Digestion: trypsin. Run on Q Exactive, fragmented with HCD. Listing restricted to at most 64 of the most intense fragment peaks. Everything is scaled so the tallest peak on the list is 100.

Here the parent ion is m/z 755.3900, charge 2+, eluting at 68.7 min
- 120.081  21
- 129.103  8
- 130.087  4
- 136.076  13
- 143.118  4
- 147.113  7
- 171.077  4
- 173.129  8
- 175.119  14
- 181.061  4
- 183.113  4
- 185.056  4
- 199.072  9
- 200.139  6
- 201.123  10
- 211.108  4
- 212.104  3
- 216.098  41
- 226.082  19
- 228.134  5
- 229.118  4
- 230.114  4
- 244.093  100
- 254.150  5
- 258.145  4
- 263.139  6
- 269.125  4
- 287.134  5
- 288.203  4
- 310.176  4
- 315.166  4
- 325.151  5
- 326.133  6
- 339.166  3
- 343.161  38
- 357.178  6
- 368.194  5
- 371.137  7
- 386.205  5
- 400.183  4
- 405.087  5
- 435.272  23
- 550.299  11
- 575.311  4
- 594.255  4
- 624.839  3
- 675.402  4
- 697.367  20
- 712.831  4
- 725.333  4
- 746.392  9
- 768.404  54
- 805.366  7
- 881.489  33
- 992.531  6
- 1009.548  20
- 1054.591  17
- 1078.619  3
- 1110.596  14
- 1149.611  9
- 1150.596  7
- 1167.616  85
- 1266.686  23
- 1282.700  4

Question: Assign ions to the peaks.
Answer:
ion	m/z
y1 +R	175.119
y2 +L	288.203
y3 +F	435.272
y4 +D	550.299
y5 +F	697.367
y6 +A	768.404
y7 +I	881.489
y8 +Q	1009.548
y9 +T	1110.596
y10 +G	1167.616
y11 +V	1266.686
b2 +NE	244.093
b3 +V	343.161
b4 +G	400.183
y10-18	1149.611
y10-17	1150.596
y10-18^2+	575.311
y11-18^2+	624.839
b2-18	226.082
b3-18	325.151
b3-17	326.133
a2	216.098
a3	315.166
internal EV-28	201.123
internal EV-18	211.108
internal TQ-18	212.104
internal EV	229.118
internal TQ	230.114
internal VGT	258.145
internal GTQ-18	269.125
internal GTQ	287.134
internal VGTQ	386.205
imm F	120.081

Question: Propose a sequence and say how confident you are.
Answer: NEVGTQIAFDFLR
How sure: high, 99%

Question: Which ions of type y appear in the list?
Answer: y1, y2, y3, y4, y5, y6, y7, y8, y9, y10 and y11.

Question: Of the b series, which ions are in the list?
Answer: b2, b3 and b4.

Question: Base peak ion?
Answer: The identity of the m/z 244.093 peak is b2: the first 2 residues (NE), charge 1+.

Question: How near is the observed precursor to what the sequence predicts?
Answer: The computed m/z is 755.3884; the error is therefore +2.1 ppm.